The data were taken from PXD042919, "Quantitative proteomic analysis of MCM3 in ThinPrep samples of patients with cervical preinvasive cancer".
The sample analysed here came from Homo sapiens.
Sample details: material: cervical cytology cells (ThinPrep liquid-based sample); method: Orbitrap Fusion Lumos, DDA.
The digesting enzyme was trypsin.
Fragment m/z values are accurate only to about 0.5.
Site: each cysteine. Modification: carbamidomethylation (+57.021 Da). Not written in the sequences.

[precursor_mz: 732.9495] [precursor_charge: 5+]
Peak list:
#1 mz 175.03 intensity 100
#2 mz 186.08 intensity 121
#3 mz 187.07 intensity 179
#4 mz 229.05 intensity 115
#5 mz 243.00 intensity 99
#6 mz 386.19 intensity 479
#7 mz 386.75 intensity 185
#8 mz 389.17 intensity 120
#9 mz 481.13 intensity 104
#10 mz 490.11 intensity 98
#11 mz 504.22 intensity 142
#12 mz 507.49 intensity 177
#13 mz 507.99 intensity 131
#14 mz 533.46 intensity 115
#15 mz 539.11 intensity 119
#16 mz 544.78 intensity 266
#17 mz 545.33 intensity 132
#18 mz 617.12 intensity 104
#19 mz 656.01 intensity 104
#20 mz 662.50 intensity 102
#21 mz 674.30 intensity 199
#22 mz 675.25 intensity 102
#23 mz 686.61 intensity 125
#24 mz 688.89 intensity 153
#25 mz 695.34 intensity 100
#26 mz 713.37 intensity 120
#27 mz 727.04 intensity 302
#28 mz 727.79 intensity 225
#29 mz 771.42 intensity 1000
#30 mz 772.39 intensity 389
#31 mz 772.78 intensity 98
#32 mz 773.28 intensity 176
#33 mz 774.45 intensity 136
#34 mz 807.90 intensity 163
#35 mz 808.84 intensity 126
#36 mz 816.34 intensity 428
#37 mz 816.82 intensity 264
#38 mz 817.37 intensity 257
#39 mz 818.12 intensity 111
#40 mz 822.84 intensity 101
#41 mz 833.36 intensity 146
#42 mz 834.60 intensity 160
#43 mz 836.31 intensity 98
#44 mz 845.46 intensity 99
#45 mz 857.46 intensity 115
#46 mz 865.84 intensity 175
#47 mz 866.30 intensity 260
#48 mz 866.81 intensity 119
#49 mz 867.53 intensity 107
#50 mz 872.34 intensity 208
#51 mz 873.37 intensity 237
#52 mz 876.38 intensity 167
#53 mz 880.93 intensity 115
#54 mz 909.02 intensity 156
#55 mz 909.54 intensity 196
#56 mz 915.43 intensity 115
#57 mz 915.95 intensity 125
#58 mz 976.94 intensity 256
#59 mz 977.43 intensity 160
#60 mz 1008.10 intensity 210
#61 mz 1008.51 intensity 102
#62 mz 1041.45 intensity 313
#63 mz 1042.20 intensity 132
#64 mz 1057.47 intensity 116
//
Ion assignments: 175.03: y(1), 243.00: b(2), 386.19: y(7) 2+, 389.17: y(3), 504.22: y(4), 617.12: y(5), 674.30: y(6), 675.25: y(6) 13C, 695.34: b(11) 2+, 771.42: y(7), 772.39: y(7) 13C, 816.34: b(13) 2+, 865.84: b(14) 2+, 872.34: y(8), 915.43: b(15) 2+, 1008.10: b(17) 2+, 1041.45: y(10)-NH3, 1057.47: b(18) 2+
Hits:
1. KNHEEEMKEFSNQVVGQVNVEM[+15.9949]DATPGIDLTR, 0.90
Molecular formula: C153H246N44O56S2; Calculated monoisotopic mass: 3659.7196 Da; Matched intensity: 38%; Cleavages seen: 14 of 31; Protein: Keratin, type I cytoskeletal 13 (KRT13, P13646); Protein's organism: Homo sapiens